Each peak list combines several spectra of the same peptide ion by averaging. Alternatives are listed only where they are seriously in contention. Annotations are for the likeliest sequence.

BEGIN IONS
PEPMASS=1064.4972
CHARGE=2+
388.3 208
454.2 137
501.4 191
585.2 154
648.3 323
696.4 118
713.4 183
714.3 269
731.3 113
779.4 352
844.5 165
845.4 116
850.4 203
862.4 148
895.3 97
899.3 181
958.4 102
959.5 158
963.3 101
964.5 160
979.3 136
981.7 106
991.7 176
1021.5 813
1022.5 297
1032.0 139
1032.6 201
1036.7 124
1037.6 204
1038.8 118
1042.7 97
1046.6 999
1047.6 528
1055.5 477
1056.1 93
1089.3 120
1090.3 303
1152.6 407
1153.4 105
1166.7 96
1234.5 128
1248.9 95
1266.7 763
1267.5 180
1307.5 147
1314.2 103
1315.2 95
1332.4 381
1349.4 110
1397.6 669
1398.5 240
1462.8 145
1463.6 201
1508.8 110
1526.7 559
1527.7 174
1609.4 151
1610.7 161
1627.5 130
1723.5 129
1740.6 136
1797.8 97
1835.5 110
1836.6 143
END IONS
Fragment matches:
ion	m/z
y3 +LQK	388.3
y4 +L	501.4
y5 +F	648.3
y6 +M	779.4
y7 +A	850.4
y8 +N	964.5
y9 +G	1021.5
y10 +M	1152.6
y11 +N	1266.7
y12 +M	1397.6
y13 +E	1526.7
y16 +TGL	1797.8
b7	731.3
b8 +M	862.4
b13	1349.4
b15 +MF	1627.5
b16 +L	1740.6
b6-17	585.2
b7-18	713.4
b7-17	714.3
b8-18	844.5
b9-18	958.4
b10-18	1089.3
b10-17	1090.3
b13-17	1332.4
b14-17	1463.6
b15-17	1610.7
p-18^2	1055.5
y9 13C	1022.5
y10 13C	1153.4
y11 13C	1267.5
y12 13C	1398.5
y13 13C	1527.7
Possible peptides:
  QSDTGLEMNMGNAMFLLQK	high, 99%
Formula: C89H146N24O30S3
Matched intensity: 63%
Protein match: Corticosteroid-binding globulin (Serpina6, P31211)

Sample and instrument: The biological material was derived from Rattus norvegicus. The spectra were recorded with CID fragmentation. Fragment tolerance: 0.5 m/z.